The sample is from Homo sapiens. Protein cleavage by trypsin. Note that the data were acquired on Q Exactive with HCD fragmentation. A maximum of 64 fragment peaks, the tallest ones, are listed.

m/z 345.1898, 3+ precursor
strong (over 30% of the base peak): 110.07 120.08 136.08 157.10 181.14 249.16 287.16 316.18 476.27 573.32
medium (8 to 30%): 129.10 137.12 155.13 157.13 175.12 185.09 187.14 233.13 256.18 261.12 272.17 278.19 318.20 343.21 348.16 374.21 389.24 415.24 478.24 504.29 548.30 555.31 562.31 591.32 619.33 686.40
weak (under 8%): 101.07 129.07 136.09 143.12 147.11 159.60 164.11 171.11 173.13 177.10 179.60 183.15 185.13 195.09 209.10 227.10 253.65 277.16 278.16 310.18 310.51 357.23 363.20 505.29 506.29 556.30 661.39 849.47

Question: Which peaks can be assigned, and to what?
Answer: y5 573.32, imm Y 136.08, y5 2+ 287.16, a2 157.10, internal YL-CO 249.16, y4 476.27, y1 181.14, y8 3+ 316.18, imm H 110.07, internal PY 261.12, internal PY-CO 233.13, y3 389.24, b2 185.09, y2 318.20, internal PYL 374.21, y5-H2O 555.31, b3 348.16, y6 686.40, y5-NH3 556.30, internal AH 209.10, y5-H2O 2+ 278.16, internal YL 277.16, y2 2+ 159.60, y1-NH3 164.11, y7 849.47

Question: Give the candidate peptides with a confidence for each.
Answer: SPYLPSAHR(+6.02) - 99%